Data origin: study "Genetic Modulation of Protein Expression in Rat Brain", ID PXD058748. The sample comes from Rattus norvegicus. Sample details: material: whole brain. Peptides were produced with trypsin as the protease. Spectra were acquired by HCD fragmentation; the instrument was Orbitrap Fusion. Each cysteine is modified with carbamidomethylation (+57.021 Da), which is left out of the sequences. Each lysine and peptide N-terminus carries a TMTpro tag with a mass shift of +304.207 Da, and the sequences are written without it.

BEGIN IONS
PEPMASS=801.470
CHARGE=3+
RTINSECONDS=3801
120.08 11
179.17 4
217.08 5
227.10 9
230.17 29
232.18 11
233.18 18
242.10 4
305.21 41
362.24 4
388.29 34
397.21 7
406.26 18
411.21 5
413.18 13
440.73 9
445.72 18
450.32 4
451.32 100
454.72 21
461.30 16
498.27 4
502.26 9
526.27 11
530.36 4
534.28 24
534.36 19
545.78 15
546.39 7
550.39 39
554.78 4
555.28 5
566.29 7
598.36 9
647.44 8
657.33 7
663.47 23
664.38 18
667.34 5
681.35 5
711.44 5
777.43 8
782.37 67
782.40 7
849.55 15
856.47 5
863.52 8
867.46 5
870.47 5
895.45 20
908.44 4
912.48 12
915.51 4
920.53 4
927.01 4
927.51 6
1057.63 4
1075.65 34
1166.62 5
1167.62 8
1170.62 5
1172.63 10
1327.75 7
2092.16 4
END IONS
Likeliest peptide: TCTDIKPEWLVK - confident
Modified residues: only the fixed ones; Matched intensity: 56%; Bond coverage: 10 of 11; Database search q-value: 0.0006; Protein: RNA helicase (Dhx15, D3ZD97); Location: 750-761; Organism: Rattus norvegicus; Observed mass: 2401.388 Da; Residues the ladder does not order: P7-E8
Annotated peaks:
451.32 → y1
782.37 → b4
305.21 → whole tag
550.39 → y2
1075.65 → y6
663.47 → y3
895.45 → b5
406.26 → b1
664.38 → b6^2+
849.55 → y4
413.18 → internal PEW
526.27 → internal PEWL
227.10 → internal PE
777.43 → b8^2+
546.39 → internal IK
566.29 → b2
1327.75 → b6
927.51 → b10^2+ isotope
870.47 → b9^2+
667.34 → b3
217.08 → internal TD
867.46 → a5
530.36 → internal KP
927.01 → b10^2+
1057.63 → y6-H2O